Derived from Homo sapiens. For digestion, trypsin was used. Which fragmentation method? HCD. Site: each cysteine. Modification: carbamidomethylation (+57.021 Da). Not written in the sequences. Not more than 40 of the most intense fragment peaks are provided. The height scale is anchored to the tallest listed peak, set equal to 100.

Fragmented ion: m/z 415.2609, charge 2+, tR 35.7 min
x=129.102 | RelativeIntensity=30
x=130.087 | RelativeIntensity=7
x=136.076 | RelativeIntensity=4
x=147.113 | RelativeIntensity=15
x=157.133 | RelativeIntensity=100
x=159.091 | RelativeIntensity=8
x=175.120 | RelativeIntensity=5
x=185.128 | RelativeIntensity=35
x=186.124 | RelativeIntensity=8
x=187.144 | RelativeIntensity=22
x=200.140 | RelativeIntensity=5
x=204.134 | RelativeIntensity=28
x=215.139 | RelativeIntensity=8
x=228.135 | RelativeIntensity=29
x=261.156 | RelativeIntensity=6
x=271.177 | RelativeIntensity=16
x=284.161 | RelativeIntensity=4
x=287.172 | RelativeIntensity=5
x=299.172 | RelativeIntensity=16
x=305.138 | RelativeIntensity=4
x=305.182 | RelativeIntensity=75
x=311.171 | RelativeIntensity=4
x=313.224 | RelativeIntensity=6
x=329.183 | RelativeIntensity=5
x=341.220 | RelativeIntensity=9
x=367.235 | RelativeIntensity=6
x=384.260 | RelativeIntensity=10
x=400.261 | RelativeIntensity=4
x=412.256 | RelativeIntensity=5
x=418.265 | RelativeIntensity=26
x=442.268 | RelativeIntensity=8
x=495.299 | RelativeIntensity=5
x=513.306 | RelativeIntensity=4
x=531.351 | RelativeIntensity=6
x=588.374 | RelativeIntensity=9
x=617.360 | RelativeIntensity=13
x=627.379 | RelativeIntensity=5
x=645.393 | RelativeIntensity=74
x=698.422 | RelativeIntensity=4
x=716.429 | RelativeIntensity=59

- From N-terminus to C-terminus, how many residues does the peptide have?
  9 residues long.

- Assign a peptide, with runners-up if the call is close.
  LAGGLLTGK (99%)

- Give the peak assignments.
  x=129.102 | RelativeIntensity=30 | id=y1-H2O
x=130.087 | RelativeIntensity=7 | id=y1-NH3
x=136.076 | RelativeIntensity=4 | id=?
x=147.113 | RelativeIntensity=15 | id=y1
x=157.133 | RelativeIntensity=100 | id=a2
x=159.091 | RelativeIntensity=8 | id=?
x=175.120 | RelativeIntensity=5 | id=?
x=185.128 | RelativeIntensity=35 | id=b2
x=186.124 | RelativeIntensity=8 | id=y2-H2O
x=187.144 | RelativeIntensity=22 | id=int LT-CO
x=200.140 | RelativeIntensity=5 | id=?
x=204.134 | RelativeIntensity=28 | id=y2
x=215.139 | RelativeIntensity=8 | id=int LT
x=228.135 | RelativeIntensity=29 | id=int GGL
x=261.156 | RelativeIntensity=6 | id=?
x=271.177 | RelativeIntensity=16 | id=a4
x=284.161 | RelativeIntensity=4 | id=?
x=287.172 | RelativeIntensity=5 | id=y3-H2O
x=299.172 | RelativeIntensity=16 | id=b4
x=305.138 | RelativeIntensity=4 | id=?
x=305.182 | RelativeIntensity=75 | id=y3
x=311.171 | RelativeIntensity=4 | id=?
x=313.224 | RelativeIntensity=6 | id=?
x=329.183 | RelativeIntensity=5 | id=?
x=341.220 | RelativeIntensity=9 | id=int GGLL
x=367.235 | RelativeIntensity=6 | id=?
x=384.260 | RelativeIntensity=10 | id=a5
x=400.261 | RelativeIntensity=4 | id=?
x=412.256 | RelativeIntensity=5 | id=b5
x=418.265 | RelativeIntensity=26 | id=y4
x=442.268 | RelativeIntensity=8 | id=?
x=495.299 | RelativeIntensity=5 | id=?
x=513.306 | RelativeIntensity=4 | id=?
x=531.351 | RelativeIntensity=6 | id=y5
x=588.374 | RelativeIntensity=9 | id=y6
x=617.360 | RelativeIntensity=13 | id=?
x=627.379 | RelativeIntensity=5 | id=y7-H2O
x=645.393 | RelativeIntensity=74 | id=y7
x=698.422 | RelativeIntensity=4 | id=y8-H2O
x=716.429 | RelativeIntensity=59 | id=y8